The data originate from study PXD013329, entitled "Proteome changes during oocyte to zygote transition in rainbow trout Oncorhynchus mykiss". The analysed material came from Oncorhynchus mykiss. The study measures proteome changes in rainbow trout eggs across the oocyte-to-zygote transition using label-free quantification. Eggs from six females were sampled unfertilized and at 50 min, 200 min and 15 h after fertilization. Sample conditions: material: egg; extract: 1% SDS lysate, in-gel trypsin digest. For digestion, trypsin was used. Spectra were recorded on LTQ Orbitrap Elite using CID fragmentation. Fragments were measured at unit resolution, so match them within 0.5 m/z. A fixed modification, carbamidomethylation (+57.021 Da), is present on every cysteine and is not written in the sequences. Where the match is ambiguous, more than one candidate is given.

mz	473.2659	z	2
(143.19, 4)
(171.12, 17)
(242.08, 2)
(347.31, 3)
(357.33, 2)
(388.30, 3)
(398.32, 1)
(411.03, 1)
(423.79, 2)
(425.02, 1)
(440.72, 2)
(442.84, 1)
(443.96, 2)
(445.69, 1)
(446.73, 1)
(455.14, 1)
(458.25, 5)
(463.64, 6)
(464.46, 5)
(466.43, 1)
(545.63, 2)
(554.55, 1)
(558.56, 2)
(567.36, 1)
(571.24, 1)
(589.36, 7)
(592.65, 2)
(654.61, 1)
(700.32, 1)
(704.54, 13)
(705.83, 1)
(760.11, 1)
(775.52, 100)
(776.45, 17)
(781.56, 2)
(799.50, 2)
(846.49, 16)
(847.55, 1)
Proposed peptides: {"VAADLETVK": 0.99}
Mass error: -0.6 ppm
Intensity explained: 83%
Bonds covered: 6 of 8
Termini: one end was not made by the enzyme
Residues whose order the peaks leave open: L5-E6, T7-V8
Annotation:
(143.19, 4) a2
(171.12, 17) b2
(242.08, 2) unknown
(347.31, 3) y3
(357.33, 2) b4
(388.30, 3) y7++
(398.32, 1) unknown
(411.03, 1) unknown
(423.79, 2) y8++
(425.02, 1) unknown
(440.72, 2) unknown
(442.84, 1) unknown
(443.96, 2) unknown
(445.69, 1) unknown
(446.73, 1) unknown
(455.14, 1) unknown
(458.25, 5) y4-H2O
(463.64, 6) unknown
(464.46, 5) unknown
(466.43, 1) unknown
(545.63, 2) unknown
(554.55, 1) unknown
(558.56, 2) unknown
(567.36, 1) unknown
(571.24, 1) unknown
(589.36, 7) y5
(592.65, 2) unknown
(654.61, 1) unknown
(700.32, 1) unknown
(704.54, 13) y6
(705.83, 1) unknown
(760.11, 1) unknown
(775.52, 100) y7
(776.45, 17) y7 M+1
(781.56, 2) b8-H2O
(799.50, 2) b8
(846.49, 16) y8
(847.55, 1) y8 M+1